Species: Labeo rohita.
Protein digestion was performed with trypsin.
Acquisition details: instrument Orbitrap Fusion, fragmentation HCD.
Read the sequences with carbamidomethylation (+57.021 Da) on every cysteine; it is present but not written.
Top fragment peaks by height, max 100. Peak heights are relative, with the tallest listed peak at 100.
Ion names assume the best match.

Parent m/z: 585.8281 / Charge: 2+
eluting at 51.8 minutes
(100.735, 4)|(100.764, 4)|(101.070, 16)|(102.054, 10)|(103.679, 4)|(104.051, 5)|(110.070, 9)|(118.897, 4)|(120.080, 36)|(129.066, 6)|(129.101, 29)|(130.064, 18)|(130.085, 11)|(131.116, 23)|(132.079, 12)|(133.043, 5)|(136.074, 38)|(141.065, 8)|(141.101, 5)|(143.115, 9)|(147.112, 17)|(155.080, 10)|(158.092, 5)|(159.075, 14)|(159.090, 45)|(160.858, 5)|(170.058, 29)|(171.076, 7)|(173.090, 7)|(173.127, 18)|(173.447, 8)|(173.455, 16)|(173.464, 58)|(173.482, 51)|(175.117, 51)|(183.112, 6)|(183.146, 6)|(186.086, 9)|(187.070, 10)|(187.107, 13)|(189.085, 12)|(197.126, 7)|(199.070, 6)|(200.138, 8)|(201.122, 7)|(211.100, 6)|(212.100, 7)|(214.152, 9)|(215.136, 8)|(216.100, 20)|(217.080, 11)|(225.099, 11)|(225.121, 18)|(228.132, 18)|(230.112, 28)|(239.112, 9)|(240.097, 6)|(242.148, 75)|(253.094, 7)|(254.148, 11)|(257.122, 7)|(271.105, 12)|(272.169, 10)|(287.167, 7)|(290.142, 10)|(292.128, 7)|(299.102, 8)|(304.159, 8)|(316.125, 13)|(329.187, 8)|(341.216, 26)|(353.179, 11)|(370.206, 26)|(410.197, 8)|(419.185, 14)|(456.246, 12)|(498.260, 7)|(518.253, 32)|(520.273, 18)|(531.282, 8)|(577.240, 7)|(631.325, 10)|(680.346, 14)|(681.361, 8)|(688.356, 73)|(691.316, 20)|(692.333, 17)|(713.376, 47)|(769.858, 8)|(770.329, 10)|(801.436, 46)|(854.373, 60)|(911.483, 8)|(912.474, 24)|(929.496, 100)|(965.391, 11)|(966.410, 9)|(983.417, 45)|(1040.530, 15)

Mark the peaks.
y(1) 175.117 | y(2) 290.142 | y(3) 419.185 | y(4) 518.253 | y(6) 688.356 | y(7) 801.436 | y(8) 929.496 | b(2) 242.148 | b(3) 370.206 | y(1)-NH3 158.092 | y(8)-H2O 911.483 | y(8)-NH3 912.474 | y(8)-H2O++ 456.246 | y(9)-NH3 1040.530 | y(9)-H2O++ 520.273 | b(2)-NH3 225.121 | b(3)-NH3 353.179 | a(2) 214.152 | imm Q 101.070 | imm E 102.054

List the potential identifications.
IQQLGIVEDR
How sure: almost certain

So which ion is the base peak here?
m/z 929.496 is due to y(8), that is, the last 8 residues (QLGIVEDR), charge 1+.